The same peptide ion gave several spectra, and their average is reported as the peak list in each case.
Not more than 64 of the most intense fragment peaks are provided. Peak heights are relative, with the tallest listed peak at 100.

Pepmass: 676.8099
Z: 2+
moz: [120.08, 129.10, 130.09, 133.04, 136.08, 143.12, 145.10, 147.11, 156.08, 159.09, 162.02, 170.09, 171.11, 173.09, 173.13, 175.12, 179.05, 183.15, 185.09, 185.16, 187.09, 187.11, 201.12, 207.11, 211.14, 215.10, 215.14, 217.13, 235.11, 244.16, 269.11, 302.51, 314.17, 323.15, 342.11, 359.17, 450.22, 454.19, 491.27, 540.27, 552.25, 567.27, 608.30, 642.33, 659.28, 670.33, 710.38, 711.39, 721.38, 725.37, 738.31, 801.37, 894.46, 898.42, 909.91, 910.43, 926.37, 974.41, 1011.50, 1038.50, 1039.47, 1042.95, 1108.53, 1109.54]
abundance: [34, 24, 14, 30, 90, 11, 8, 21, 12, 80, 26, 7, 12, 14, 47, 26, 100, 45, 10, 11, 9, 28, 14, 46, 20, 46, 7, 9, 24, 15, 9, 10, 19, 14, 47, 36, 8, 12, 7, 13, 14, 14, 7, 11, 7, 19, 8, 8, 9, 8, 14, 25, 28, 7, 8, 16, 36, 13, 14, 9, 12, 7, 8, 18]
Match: AYIGQHMPLYC(cam)
Conf.: 99%
Modified residues: carbamidomethylation on C11
Protein match: DNA-binding transcriptional repressor YiaJ (yiaJ, P37671)
Protein positions: 146-156
Taxon: Escherichia coli
Residues the ladder does not order: A1-Y2, I3-H6
Labelled peaks:
- 133.04: imm C(cam)
- 136.08: imm Y
- 179.05: y1
- 207.11: a2
- 235.11: b2
- 323.15: int. GQH
- 342.11: y2
- 454.19: int. GQHM
- 552.25: y4
- 642.33: a6
- 670.33: b6
- 801.37: b7
- 898.42: b8
- 1011.50: b9

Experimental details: Taxon: Escherichia coli. Precursor fragmentation: HCD.